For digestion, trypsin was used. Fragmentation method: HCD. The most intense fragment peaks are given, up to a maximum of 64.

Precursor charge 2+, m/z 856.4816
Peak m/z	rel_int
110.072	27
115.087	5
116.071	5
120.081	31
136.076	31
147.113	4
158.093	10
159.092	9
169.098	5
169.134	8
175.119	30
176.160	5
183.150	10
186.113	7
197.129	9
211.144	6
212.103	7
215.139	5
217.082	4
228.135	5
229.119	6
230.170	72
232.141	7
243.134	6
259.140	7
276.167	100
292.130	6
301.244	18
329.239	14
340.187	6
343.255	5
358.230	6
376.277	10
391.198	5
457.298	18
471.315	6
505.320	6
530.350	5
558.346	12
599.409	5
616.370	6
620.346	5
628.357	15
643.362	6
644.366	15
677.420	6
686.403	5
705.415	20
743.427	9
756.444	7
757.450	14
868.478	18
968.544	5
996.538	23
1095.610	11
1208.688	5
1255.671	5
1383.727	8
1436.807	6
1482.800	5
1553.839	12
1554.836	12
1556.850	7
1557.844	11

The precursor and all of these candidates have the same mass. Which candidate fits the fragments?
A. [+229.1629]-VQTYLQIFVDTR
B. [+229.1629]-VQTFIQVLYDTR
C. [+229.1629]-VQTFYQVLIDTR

[+229.1629]-VQTFYQVLIDTR, choice C. Matched b and y ions per candidate: 9 for A, 10 for B and 14 for C.

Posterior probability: 99%
Interpreted peaks: 175.119 y1 | 276.167 y2 | 391.198 y3 | 1255.671 y10 | 1383.727 y11 | 329.239 b1 | 457.298 b2 | 558.346 b3 | 705.415 b4 | 868.478 b5 | 996.538 b6 | 1095.610 b7 | 1208.688 b8 | 1436.807 b10 | 158.093 y1-NH3 | 259.140 y2-NH3 | 301.244 a1 | 530.350 a3 | 677.420 a4 | 968.544 a6 | 217.082 DT internal | 228.135 QV internal | 229.119 ID internal | 292.130 YQ internal | 120.081 Imm-F | 136.076 Imm-Y | 230.170 tag ion